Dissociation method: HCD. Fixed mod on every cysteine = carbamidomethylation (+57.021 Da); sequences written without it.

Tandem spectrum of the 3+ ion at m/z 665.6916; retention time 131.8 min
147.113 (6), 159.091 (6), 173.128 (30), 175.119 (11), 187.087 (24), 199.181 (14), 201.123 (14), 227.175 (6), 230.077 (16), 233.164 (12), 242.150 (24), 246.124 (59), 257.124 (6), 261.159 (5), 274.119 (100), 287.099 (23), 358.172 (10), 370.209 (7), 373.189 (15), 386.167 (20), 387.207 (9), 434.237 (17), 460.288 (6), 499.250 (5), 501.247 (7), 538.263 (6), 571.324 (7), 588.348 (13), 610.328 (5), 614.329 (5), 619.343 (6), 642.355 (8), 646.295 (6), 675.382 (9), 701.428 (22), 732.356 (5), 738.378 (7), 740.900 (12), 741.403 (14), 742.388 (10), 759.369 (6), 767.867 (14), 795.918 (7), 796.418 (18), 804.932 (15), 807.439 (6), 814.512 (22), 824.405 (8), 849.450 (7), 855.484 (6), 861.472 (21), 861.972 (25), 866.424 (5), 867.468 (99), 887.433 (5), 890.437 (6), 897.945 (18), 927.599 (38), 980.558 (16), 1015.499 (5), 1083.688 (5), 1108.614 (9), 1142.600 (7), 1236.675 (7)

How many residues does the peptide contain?
17 residues in total.

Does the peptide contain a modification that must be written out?
No modification to report.

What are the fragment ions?
147.113 -> y1 | 571.324 -> y5 | 642.355 -> y6 | 867.468 -> y8 | 434.237 -> y8^2+ | 980.558 -> y9 | 1108.614 -> y10 | 1236.675 -> y11 | 675.382 -> y12^2+ | 740.900 -> y13^2+ | 804.932 -> y14^2+ | 861.472 -> y15^2+ | 274.119 -> b2 | 387.207 -> b3 | 646.295 -> b5 | 887.433 -> b7 | 1015.499 -> b8 | 849.450 -> y8-H2O | 610.328 -> y11-NH3^2+ | 795.918 -> y14-H2O^2+ | 796.418 -> y14-NH3^2+ | 246.124 -> a2 | 173.128 -> int(SL-CO) | 201.123 -> int(SL) | 242.150 -> int(IQ) | 257.124 -> int(QQ) | 370.209 -> int(LQQ) | 373.189 -> int(IQM) | 501.247 -> int(QMLQ) | 159.091 -> imm W | 741.403 -> y13^2+ isotope | 861.972 -> y15^2+ isotope

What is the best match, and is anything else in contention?
SWIQMLQQLPQASHSLK
Probability correct: 0.99

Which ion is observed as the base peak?
It is b2 at m/z 274.119: the first 2 residues (SW), charge 1+.

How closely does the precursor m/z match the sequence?
Theory gives m/z 665.6875; the error is then +6.1 ppm.

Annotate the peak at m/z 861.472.
The signal at m/z 861.472 corresponds to y15^2+, namely the last 15 residues (IQMLQQLPQASHSLK), charge 2+.